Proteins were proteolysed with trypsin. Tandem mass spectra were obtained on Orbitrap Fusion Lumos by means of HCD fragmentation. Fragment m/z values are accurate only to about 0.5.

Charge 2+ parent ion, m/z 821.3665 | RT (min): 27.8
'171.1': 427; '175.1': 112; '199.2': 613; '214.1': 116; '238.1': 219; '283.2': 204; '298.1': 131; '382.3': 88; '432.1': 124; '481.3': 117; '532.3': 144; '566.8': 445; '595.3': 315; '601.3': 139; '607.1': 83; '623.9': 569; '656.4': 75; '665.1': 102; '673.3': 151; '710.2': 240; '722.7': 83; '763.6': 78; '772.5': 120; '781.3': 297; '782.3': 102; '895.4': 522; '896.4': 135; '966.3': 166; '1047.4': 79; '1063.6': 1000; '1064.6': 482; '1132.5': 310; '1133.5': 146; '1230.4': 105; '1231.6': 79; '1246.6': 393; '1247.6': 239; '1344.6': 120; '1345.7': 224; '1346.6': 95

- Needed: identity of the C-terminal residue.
  R = arginine.

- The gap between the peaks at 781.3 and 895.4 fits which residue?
  A residue mass of 114.0, that of asparagine (N), matches the observed gap of 114.1.

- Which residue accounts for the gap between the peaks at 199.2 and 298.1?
  The match is valine (V): gap 98.9, residue mass 99.1.

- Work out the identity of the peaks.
  175.1 [y(1) +R]; 432.1 [y(3) +QE]; 595.3 [y(4) +Y]; 710.2 [y(5) +D]; 781.3 [y(6) +A]; 895.4 [y(7) +N]; 966.3 [y(8) +A]; 1063.6 [y(9) +P]; 532.3 [y(9)++]; 1230.4 [y(10) +S[+79.9663]]; 1344.6 [y(11) +N]; 199.2 [b(2) +VV]; 298.1 [b(3) +V]; 1047.4 [b(10)]; 1132.5 [y(10)-H3PO4]; 566.8 [y(10)-H3PO4++]; 1246.6 [y(11)-H3PO4]; 623.9 [y(11)-H3PO4++]; 1345.7 [y(12)-H3PO4]; 481.3 [b(5)-H3PO4]; 171.1 [a(2)]; 722.7 [y(12)++ or y(13)-H3PO4++]; 772.5 [parent-H3PO4++]; 782.3 [y(6) isotope]; 896.4 [y(7) isotope]; 1064.6 [y(9) isotope]; 1133.5 [y(10)-H3PO4 isotope]; 1231.6 [y(10) isotope]; 1247.6 [y(11)-H3PO4 isotope]; 1346.6 [y(12)-H3PO4 isotope]

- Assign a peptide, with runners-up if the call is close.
  VVVNS[+79.9663]PANADYQER
Match confidence: 99%